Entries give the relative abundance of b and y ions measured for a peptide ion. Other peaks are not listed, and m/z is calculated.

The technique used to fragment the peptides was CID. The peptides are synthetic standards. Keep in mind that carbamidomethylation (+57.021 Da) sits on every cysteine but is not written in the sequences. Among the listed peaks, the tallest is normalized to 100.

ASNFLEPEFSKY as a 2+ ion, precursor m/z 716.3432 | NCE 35
(770.372,100) = y(6)
(899.415,46) = y(7)
(662.314,39) = b(6)
(1012.499,32) = y(8)
(533.272,16) = b(5)
(420.188,11) = b(4)
(397.208,11) = y(3)
(544.277,9) = y(4)
(1035.478,9) = b(9)
(1159.567,8) = y(9)
(637.309,7) = y(10)++
(1122.510,6) = b(10)
(888.410,5) = b(8)
(625.806,5) = b(11)++
(310.176,5) = y(2)
(1250.605,3) = b(11)
(273.119,3) = b(3)
(680.825,2) = y(11)++
(673.319,2) = y(5)
(1273.610,1) = y(10)
(759.367,1) = b(7)
(580.287,1) = y(9)++

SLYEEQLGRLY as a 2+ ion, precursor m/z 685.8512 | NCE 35
(538.772,100) = b(9)++
(1076.537,54) = b(9)
(595.314,47) = b(10)++
(508.288,43) = y(4)
(863.415,21) = b(7)
(295.165,20) = y(2)
(585.793,19) = y(9)++
(1189.621,16) = b(10)
(621.372,15) = y(5)
(451.266,15) = y(3)
(878.473,11) = y(7)
(749.430,9) = y(6)
(1007.516,9) = y(8)
(750.330,9) = b(6)
(622.272,7) = b(5)
(1170.579,7) = y(9)
(920.436,7) = b(8)
(493.229,3) = b(4)
(364.187,3) = b(3)
(201.123,1) = b(2)
(642.335,1) = y(10)++
(311.190,1) = y(5)++
(375.219,1) = y(6)++
(1283.663,1) = y(10)

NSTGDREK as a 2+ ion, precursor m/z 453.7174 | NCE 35
(705.353,100) = y(6)
(604.305,90) = y(5)
(396.696,79) = y(7)++
(432.257,67) = y(3)
(353.180,66) = y(6)++
(202.082,37) = b(2)
(760.322,24) = b(7)
(475.178,16) = b(5)
(547.283,10) = y(4)
(274.145,8) = y(4)++
(792.385,8) = y(7)
(631.279,6) = b(6)
(302.656,6) = y(5)++
(303.130,6) = b(3)
(147.113,6) = y(1)
(380.665,3) = b(7)++
(276.155,3) = y(2)
(360.151,1) = b(4)
(316.143,1) = b(6)++

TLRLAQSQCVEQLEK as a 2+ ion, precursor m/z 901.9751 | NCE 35
(1286.652,100) = b(11)
(1157.609,63) = b(10)
(1527.795,53) = b(13)
(1414.711,50) = b(12)
(683.420,45) = b(6)
(1656.837,40) = b(14)
(1058.541,27) = b(9)
(1120.530,26) = y(9)
(646.341,26) = y(5)
(517.253,22) = y(8)++
(517.298,22) = y(4)
(770.452,19) = b(7)
(389.239,18) = y(3)
(371.240,18) = b(3)
(764.401,18) = b(13)++
(555.361,17) = b(5)
(1432.710,15) = y(12)
(794.909,13) = y(13)++
(1319.626,11) = y(11)
(707.859,11) = b(12)++
(745.409,10) = y(6)
(828.922,10) = b(14)++
(484.324,10) = b(4)
(1248.589,10) = y(10)
(643.830,9) = b(11)++
(529.774,8) = b(9)++
(1033.498,5) = y(8)
(579.308,5) = b(10)++
(851.451,5) = y(14)++
(276.155,4) = y(2)
(449.759,1) = b(8)++
(905.440,1) = y(7)
(660.317,1) = y(11)++
(1588.811,1) = y(13)
(453.223,1) = y(7)++
(898.510,1) = b(8)

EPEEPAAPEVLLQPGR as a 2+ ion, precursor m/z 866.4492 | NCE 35
(1008.584,100) = y(9)
(1247.711,33) = y(12)
(1079.621,20) = y(10)
(329.193,18) = y(3)
(624.359,16) = y(12)++
(683.420,13) = y(6)
(724.315,8) = b(7)
(570.336,7) = y(5)
(1403.705,7) = b(13)
(457.252,7) = y(4)
(653.278,6) = b(6)
(782.488,5) = y(7)
(821.368,4) = b(8)
(1275.647,3) = b(12)
(485.188,3) = b(4)
(801.928,2) = y(15)++
(356.145,2) = b(3)
(753.402,2) = y(14)++
(688.880,2) = y(13)++
(1049.479,2) = b(10)
(911.531,2) = y(8)
(1376.753,2) = y(13)
(456.269,1) = y(8)++
(1150.658,1) = y(11)
(950.410,1) = b(9)
(1162.563,1) = b(11)
(582.241,1) = b(5)
(540.314,1) = y(10)++
(1602.849,1) = y(15)
(1505.796,1) = y(14)
(504.795,1) = y(9)++

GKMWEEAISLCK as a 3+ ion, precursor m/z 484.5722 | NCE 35
(507.260,100) = y(4)
(473.229,91) = b(8)++
(620.344,28) = y(5)
(832.366,25) = b(7)
(420.228,25) = y(3)
(416.687,23) = b(7)++
(310.675,22) = y(5)++
(516.745,17) = b(9)++
(186.124,12) = b(2)
(254.133,11) = y(4)++
(475.237,11) = y(8)++
(761.329,10) = b(6)
(381.168,7) = b(6)++
(691.381,7) = y(6)
(503.243,6) = b(4)
(307.143,5) = y(2)
(346.194,5) = y(6)++
(410.715,5) = y(7)++
(653.302,5) = b(11)++
(633.797,5) = y(10)++
(945.450,4) = b(8)
(632.286,3) = b(5)
(573.287,2) = b(10)++
(316.647,2) = b(5)++
(317.164,2) = b(3)
(820.423,1) = y(7)
(568.276,1) = y(9)++
(147.113,1) = y(1)
(159.086,1) = b(3)++
(697.844,1) = y(11)++
(210.617,1) = y(3)++
(252.125,1) = b(4)++
(154.075,1) = y(2)++

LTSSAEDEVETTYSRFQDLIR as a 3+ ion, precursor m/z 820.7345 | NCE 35
(1000.982,100) = y(16)++
(936.460,53) = y(15)++
(1174.056,27) = y(20)++
(764.891,25) = y(12)++
(878.947,18) = y(14)++
(700.370,13) = y(11)++
(401.287,13) = y(3)
(814.426,7) = y(13)++
(649.846,6) = y(10)++
(517.791,4) = y(8)++
(704.310,4) = b(7)
(460.240,4) = b(5)
(1030.458,4) = b(18)++
(599.322,4) = y(9)++
(1143.542,4) = b(20)++
(589.283,3) = b(6)
(932.421,3) = b(9)
(791.441,3) = y(6)
(474.275,3) = y(7)++
(1061.463,2) = b(10)
(1087.000,2) = b(19)++
(833.352,2) = b(8)
(389.203,2) = b(4)
(1034.574,1) = y(8)
(516.314,1) = y(4)
(644.373,1) = y(5)
(835.381,1) = b(15)++
(947.542,1) = y(7)
(1263.559,1) = b(12)
(972.945,1) = b(17)++
(302.171,1) = b(3)
(908.915,1) = b(16)++
(1197.637,1) = y(9)
(1162.511,1) = b(11)
(396.224,1) = y(6)++
(1669.755,1) = b(15)
(1399.733,1) = y(11)

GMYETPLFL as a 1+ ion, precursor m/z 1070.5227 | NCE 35
(939.428,100) = b(8)
(489.307,55) = y(4)
(792.360,17) = b(7)
(590.355,9) = y(5)
(882.461,5) = y(7)
(582.223,4) = b(5)
(719.397,2) = y(6)
(679.276,2) = b(6)
(392.254,1) = y(3)
(481.175,1) = b(4)
(1013.501,1) = y(8)

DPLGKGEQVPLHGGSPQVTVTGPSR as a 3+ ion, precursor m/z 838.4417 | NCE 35
(1002.019,100) = y(20)++
(1094.577,74) = y(22)++
(1041.569,61) = y(10)
(795.423,55) = y(16)++
(1242.644,51) = y(13)
(690.355,50) = y(14)++
(924.479,25) = b(9)
(736.878,25) = b(15)++
(717.389,22) = y(7)
(1185.622,16) = y(12)
(636.341,15) = b(12)++
(816.457,14) = y(8)
(1134.615,14) = b(11)
(517.273,14) = y(5)
(1066.066,11) = y(21)++
(521.288,10) = y(10)++
(973.508,9) = y(19)++
(1151.119,9) = y(23)++
(1128.601,8) = y(11)
(616.341,8) = y(6)
(416.225,7) = y(4)
(844.958,7) = y(17)++
(999.026,6) = b(20)++
(326.171,6) = b(3)
(511.269,6) = b(10)++
(511.287,6) = b(5)
(383.193,6) = b(4)
(908.987,6) = y(18)++
(1379.703,5) = y(14)
(944.516,5) = y(9)
(1589.839,5) = y(16)
(785.405,4) = b(16)++
(697.352,4) = b(7)
(693.362,4) = b(14)++
(664.852,4) = b(13)++
(564.804,4) = y(11)++
(825.410,4) = b(8)
(898.968,3) = b(18)++
(949.492,3) = b(19)++
(849.434,3) = b(17)++
(1078.061,3) = b(22)++
(1472.749,2) = b(15)
(1021.531,2) = b(10)
(568.309,2) = b(6)
(1170.103,2) = b(24)++
(1271.674,2) = b(12)
(621.826,1) = y(13)++
(359.198,1) = y(7)++
(359.204,1) = y(3)
(593.315,1) = y(12)++
(1492.787,1) = y(15)
(262.151,1) = y(2)
(1385.717,1) = b(14)
(567.811,1) = b(11)++
(1126.587,1) = b(23)++
(413.209,1) = b(8)++
(1328.696,1) = b(13)
(349.179,1) = b(7)++
(259.140,1) = y(5)++
(256.147,1) = b(5)++
(1199.646,1) = y(24)++
(1796.929,1) = b(18)
(1569.802,1) = b(16)
(1688.908,1) = y(17)
(1946.009,1) = y(19)

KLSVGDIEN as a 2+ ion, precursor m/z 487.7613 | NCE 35
(842.462,100) = b(8)
(713.419,34) = b(7)
(428.287,23) = b(4)
(547.236,17) = y(5)
(600.335,15) = b(6)
(646.304,10) = y(6)
(262.103,9) = y(2)
(733.336,8) = y(7)
(329.218,7) = b(3)
(375.187,6) = y(3)
(421.735,5) = b(8)++
(242.186,5) = b(2)
(243.158,3) = b(5)++
(357.213,2) = b(7)++
(846.420,1) = y(8)